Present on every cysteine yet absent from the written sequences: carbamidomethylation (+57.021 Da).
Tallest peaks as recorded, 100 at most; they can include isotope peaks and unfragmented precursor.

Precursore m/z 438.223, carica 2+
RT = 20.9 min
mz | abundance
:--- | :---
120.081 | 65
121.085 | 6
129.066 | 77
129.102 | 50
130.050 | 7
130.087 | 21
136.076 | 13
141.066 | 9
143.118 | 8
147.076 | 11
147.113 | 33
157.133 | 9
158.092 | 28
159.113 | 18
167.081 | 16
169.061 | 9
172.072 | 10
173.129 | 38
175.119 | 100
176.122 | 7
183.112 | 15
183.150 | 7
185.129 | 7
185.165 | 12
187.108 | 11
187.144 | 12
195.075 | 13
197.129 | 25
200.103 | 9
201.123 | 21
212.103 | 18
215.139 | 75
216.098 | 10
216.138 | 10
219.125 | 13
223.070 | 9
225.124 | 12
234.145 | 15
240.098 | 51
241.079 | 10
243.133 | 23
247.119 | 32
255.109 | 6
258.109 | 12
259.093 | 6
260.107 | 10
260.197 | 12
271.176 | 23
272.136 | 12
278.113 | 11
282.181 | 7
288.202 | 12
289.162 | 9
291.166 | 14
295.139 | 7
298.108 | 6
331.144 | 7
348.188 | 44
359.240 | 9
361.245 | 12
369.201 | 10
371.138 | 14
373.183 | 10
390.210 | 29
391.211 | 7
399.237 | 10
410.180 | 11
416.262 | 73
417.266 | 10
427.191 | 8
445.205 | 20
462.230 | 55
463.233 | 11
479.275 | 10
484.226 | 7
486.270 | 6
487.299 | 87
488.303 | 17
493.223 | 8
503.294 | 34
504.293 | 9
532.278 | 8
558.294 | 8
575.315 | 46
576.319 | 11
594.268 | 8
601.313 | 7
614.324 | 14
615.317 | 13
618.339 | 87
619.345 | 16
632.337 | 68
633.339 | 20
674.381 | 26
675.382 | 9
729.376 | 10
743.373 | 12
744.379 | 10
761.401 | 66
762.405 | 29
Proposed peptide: EQMAGALR (secure, 99%)
Modified residues: none
Chemical formula: C35H62N12O12S
Monoisotopic mass: 874.4331 Da
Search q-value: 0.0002
Protein: KN motif and ankyrin repeat domain-containing protein 2 (Kank2, Q8BX02)
Species: Mus musculus
Measured neutral mass: 874.431 Da
Labelled peaks: 158.092 (y1-NH3), 175.119 (y1), 176.122 (y1+i), 200.103 (internal-AGA), 240.098 (b2-H2O), 241.079 (b2-NH3), 258.109 (b2), 260.107 (internal-MAG), 271.176 (y2-NH3), 288.202 (y2), 331.144 (internal-QMA), 359.240 (y3), 371.138 (b3-H2O), 399.237 (y4-NH3), 416.262 (y4), 417.266 (y4+i), 487.299 (y5), 488.303 (y5+i), 601.313 (y6-NH3), 618.339 (y6), 619.345 (y6+i), 729.376 (y7-NH3)

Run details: The biological material was derived from Mus musculus. Recorded for this sample: material: prostate; treatment: untreated; time: 8 weeks. Digestion protease: trypsin. MS2 spectra: HCD, acquired on Q Exactive.